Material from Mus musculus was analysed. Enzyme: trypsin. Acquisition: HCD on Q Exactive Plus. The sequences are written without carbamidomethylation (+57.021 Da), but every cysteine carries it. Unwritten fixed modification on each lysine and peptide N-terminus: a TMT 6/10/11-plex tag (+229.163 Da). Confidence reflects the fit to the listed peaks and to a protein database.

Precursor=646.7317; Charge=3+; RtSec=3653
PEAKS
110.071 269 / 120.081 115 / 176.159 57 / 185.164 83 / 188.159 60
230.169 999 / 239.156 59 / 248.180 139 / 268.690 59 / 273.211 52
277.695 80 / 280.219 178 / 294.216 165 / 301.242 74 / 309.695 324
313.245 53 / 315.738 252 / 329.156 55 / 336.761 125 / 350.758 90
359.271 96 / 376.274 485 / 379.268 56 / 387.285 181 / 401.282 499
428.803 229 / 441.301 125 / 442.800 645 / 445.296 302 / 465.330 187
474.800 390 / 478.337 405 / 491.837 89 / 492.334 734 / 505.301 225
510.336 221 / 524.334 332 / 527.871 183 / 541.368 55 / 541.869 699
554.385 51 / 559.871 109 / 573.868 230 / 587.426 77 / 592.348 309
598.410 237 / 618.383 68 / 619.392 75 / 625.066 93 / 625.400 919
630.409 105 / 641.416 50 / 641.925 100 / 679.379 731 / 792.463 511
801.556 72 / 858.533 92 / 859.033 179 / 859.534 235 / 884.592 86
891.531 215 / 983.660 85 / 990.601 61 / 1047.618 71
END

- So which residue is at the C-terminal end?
  Residue: lysine (K).

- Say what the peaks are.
  376.27 [y1] | 592.35 [y3] | 679.38 [y4] | 792.46 [y5] | 891.53 [y6] | 990.60 [y7] | 587.43 [b1] | 294.22 [b1++] | 350.76 [b2++] | 801.56 [b3] | 401.28 [b3++] | 474.80 [b4++] | 524.33 [b5++] | 573.87 [b6++] | 630.41 [b7++] | 884.59 [b4-CH4SO] | 983.66 [b5-CH4SO] | 625.40 [precursor-CH4SO+++] | 230.17 [cleaved tag]

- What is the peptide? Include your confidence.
  KLTM(ox)VVLSSEK - 99%

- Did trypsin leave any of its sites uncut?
  1 found, after K1.

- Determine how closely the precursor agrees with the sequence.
  Calculated m/z: 646.7353; error: -5.5 ppm.

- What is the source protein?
  THO complex subunit 2 (Thoc2, B1AZI6), residues 312 to 322.